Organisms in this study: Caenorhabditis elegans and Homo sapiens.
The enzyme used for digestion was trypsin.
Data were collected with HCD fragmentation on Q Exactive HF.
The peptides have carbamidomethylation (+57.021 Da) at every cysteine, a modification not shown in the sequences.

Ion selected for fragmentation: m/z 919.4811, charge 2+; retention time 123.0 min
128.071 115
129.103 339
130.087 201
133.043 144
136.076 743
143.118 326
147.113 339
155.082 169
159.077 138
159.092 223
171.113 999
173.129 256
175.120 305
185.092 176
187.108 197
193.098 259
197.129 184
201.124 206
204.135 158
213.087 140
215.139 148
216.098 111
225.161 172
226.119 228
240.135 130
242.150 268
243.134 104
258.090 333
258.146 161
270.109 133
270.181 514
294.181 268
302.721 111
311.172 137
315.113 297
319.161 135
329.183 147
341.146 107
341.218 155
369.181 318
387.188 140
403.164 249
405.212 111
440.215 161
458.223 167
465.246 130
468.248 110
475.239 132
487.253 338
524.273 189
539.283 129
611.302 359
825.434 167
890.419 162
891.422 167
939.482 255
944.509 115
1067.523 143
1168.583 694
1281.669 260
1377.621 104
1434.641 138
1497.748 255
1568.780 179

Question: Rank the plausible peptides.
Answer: VAVASEITQNTLSTEFK
Confidence: confident, 99%
Lower-ranked matches: none

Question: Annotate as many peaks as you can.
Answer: [(171.113, "b2+"), (1168.583, "y10+"), (270.181, "b3+"), (611.302, "y5+"), (129.103, "y1-H2O+"), (147.113, "y1+"), (143.118, "a2+"), (294.181, "y2+"), (242.150, "int(AVA)"), (1281.669, "y11+"), (939.482, "y8+"), (1497.748, "y13+"), (130.087, "y1-NH3+"), (524.273, "y4+"), (1568.780, "y14+"), (825.434, "y7+"), (258.146, "int(VAS)"), (341.218, "b4+"), (329.183, "int(NTL)"), (387.188, "int(VASE)"), (311.172, "int(NTL-H2O)"), (240.135, "int(VAS-H2O)"), (539.283, "b6-H2O+"), (405.212, "y3-H2O+")]

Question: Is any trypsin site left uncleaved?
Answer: No missed cleavages.